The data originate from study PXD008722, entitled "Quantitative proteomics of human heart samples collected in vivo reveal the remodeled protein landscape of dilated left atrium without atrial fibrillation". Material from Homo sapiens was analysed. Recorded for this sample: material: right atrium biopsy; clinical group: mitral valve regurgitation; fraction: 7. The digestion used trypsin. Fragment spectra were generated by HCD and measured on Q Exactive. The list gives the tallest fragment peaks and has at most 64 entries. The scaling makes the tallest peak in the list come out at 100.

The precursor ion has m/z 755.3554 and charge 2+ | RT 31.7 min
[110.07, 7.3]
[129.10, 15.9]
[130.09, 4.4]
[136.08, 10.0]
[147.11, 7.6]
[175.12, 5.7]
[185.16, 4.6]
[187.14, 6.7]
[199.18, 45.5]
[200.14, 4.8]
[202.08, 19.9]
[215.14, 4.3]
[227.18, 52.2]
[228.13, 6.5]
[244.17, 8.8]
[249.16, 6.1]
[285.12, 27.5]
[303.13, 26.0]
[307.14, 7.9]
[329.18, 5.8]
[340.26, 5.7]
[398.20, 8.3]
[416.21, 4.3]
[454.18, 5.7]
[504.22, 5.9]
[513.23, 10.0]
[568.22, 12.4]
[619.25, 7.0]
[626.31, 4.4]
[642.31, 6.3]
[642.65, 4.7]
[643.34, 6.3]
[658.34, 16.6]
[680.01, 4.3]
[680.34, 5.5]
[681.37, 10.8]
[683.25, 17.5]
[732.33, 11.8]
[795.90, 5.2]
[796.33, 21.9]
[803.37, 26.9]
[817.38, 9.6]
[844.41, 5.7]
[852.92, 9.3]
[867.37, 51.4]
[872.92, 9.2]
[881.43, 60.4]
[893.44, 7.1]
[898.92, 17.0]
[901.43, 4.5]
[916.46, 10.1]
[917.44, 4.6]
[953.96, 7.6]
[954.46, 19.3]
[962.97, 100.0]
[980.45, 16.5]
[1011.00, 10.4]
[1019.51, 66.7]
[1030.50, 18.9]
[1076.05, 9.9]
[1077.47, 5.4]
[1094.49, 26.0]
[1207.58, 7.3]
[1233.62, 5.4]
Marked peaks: 129.10 (y1-H2O) | 130.09 (y1-NH3) | 147.11 (y1) | 202.08 (b2) | 285.12 (b3-H2O) | 303.13 (b3) | 307.14 (y2) | 329.18 (internal-NTL) | 398.20 (b4-H2O) | 416.21 (b4) | 454.18 (y3) | 504.22 (y4-CH4SO) | 513.23 (b5-NH3) | 568.22 (y4) | 619.25 (y5-CH4SO) | 626.31 (b6-NH3) | 643.34 (b6) | 683.25 (y5) | 732.33 (y6-CH4SO) | 796.33 (y6) | 803.37 (y7-CH4SO) | 867.37 (y7) | 916.46 (y8-CH4SO) | 980.45 (y8) | 1030.50 (y9-CH4SO) | 1077.47 (y9-NH3) | 1094.49 (y9) | 1207.58 (y10)
Peptide call: SNTLNIALDNM[Oxidation]C[Carbamidomethyl]K [secure]
Mods: oxidation on M11 and carbamidomethylation on C12
Formula: C60H104N18O23S2
Monoisotopic mass: 1508.6963 Da
Share of listed intensity explained: 41%
Backbone bonds with an ion: 11 of 12
Organism: Homo sapiens
Observed mass: 1508.696 Da